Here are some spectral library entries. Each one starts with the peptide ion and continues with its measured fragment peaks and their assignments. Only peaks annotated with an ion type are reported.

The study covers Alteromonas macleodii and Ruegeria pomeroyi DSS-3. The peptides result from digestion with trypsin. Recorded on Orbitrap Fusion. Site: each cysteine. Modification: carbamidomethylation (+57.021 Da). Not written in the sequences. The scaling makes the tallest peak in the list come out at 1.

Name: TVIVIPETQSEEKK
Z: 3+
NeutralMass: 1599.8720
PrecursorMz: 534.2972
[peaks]
173.13:1.00 = a2
185.16:0.38 = int VI-CO
199.11:0.07 = int PE-CO
201.12:0.33 = b2
211.14:0.01 = int IP
213.16:0.53 = int VI
227.10:0.10 = int PE
230.11:0.02 = int TQ
275.21:0.06 = y2
310.14:0.02 = int PET-H2O
312.23:0.01 = int VIV
314.21:0.06 = b3
326.24:0.03 = int IVI
328.15:0.03 = int PET
346.12:0.01 = int SEE
386.24:0.02 = y3-H2O
404.25:0.02 = y3
413.28:0.03 = b4
456.21:0.03 = int PETQ
529.26:0.07 = y9-H2O²⁺
538.27:0.53 = y9²⁺
594.81:0.13 = y10²⁺
620.32:0.06 = y5
672.28:0.02 = int PETQSE
731.36:0.02 = y6-NH3
748.38:0.03 = y6
831.42:0.01 = y7-H2O
960.46:0.02 = y8-H2O
978.47:0.08 = y8
1057.51:0.04 = y9-H2O
1075.52:0.55 = y9
1188.61:0.06 = y10
$$$$
Conf.: 0.99

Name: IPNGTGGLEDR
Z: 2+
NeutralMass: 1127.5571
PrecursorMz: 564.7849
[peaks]
158.09:0.05 = y1-NH3
172.07:0.03 = int NG
175.12:0.37 = y1
183.15:0.16 = a2
184.11:0.09 = int PN-CO
211.14:0.13 = b2
212.10:0.37 = int PN
269.12:0.11 = int PNG
273.12:0.05 = y2-NH3
290.15:0.26 = y2
307.18:0.03 = b3-H2O
325.19:0.03 = b3
365.18:0.02 = b4-NH3
370.17:0.06 = int PNGT
419.19:0.10 = y3
450.71:0.02 = y9-H2O²⁺
499.24:0.31 = y10-H2O²⁺
499.73:0.32 = y10-NH3²⁺
508.24:1.00 = y10²⁺
532.27:0.05 = y4
555.78:0.04 = precursor-H2O²⁺
556.27:0.07 = precursor-NH3²⁺
589.29:0.16 = y5
646.31:0.57 = y6
729.35:0.01 = y7-H2O
747.36:0.21 = y7
786.37:0.05 = y8-H2O
804.38:0.64 = y8
900.41:0.02 = y9-H2O
901.40:0.14 = y9-NH3
918.43:0.87 = y9
997.47:0.01 = y10-H2O
998.46:0.05 = y10-NH3
1015.48:0.25 = y10
$$$$
Conf.: 0.99

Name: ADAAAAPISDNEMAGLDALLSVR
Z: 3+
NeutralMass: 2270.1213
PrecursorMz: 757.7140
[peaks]
157.13:0.15 = int AL-CO
175.12:0.47 = y1
183.15:0.56 = int PI-CO
185.13:0.19 = int AL
187.07:0.27 = b2
211.14:0.37 = int PI
214.12:0.20 = int AAA
244.09:0.16 = int NE
258.11:0.69 = b3
298.21:0.14 = int ALL
311.13:0.17 = b4-H2O
329.15:0.45 = b4
357.18:0.14 = int AGLD
361.22:0.47 = y3
382.17:0.14 = b5-H2O
400.18:0.43 = b5
471.22:0.37 = b6
474.30:0.37 = y4
587.39:0.25 = y5
658.42:0.51 = y6
773.44:1.00 = y7
943.55:0.80 = y9
1014.59:0.57 = y10
1126.51:0.13 = b12
1590.78:0.16 = y15
$$$$
Conf.: 0.99